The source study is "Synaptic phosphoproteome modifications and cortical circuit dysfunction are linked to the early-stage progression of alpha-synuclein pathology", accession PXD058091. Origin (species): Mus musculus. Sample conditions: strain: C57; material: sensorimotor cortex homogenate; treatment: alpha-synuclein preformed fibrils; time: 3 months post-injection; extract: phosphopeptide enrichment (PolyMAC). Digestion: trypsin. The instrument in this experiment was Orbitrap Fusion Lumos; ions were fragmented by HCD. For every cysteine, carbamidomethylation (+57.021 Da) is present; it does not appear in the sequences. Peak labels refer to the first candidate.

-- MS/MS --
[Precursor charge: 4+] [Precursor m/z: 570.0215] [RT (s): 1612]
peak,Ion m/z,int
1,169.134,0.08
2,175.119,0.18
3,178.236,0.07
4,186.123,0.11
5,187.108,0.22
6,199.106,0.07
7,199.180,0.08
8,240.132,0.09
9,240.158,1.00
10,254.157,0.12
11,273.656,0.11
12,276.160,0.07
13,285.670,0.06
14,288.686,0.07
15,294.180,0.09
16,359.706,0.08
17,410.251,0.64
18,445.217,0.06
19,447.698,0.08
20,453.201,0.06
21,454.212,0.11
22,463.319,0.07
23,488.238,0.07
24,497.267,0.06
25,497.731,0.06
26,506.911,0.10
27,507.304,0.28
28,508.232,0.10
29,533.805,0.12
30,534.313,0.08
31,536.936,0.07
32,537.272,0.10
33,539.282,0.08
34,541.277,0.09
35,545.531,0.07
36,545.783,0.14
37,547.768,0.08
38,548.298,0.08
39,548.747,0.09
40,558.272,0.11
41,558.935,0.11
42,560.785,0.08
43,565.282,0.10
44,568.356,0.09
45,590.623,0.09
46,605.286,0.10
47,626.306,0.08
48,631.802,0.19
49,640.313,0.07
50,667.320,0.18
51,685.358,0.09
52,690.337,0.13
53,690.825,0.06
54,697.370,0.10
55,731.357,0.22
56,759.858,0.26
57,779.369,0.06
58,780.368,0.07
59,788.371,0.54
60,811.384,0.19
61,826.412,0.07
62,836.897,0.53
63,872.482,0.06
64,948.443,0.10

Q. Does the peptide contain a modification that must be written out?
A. Yes. Modification entry: phosphorylation on T4.

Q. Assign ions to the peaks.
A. 410.251 b4-H3PO4, 788.371 y16²⁺, 836.897 y17²⁺, 507.304 b5-H3PO4, 759.858 y15²⁺, 731.357 y14²⁺, 187.108 int(SV), 811.384 y7, 631.802 y11²⁺, 667.320 y12²⁺, 545.783 precursor-H3PO4⁴⁺ 13C, 254.157 b5-H3PO4²⁺, 186.123 int(GK), 454.212 y3, 558.272 y17³⁺, 948.443 y8, 605.286 b5, 506.911 y15³⁺, 508.232 b4, 590.623 y18³⁺, 294.180 y2, 359.706 b8-H3PO4²⁺, 640.313 y5, 545.531 precursor-H3PO4⁴⁺, 445.217 y12³⁺, 779.369 y16-H2O²⁺

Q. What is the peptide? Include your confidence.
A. RLGT[+79.9663]PPGGGAAGKEHGNSVCFK - 99%

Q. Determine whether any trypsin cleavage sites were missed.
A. Missed cleavage count: 2; located after R1 and K13.

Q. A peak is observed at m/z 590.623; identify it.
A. m/z 590.623 represents y18³⁺, namely the last 18 residues (PPGGGAAGKEHGNSVCFK), charge 3+.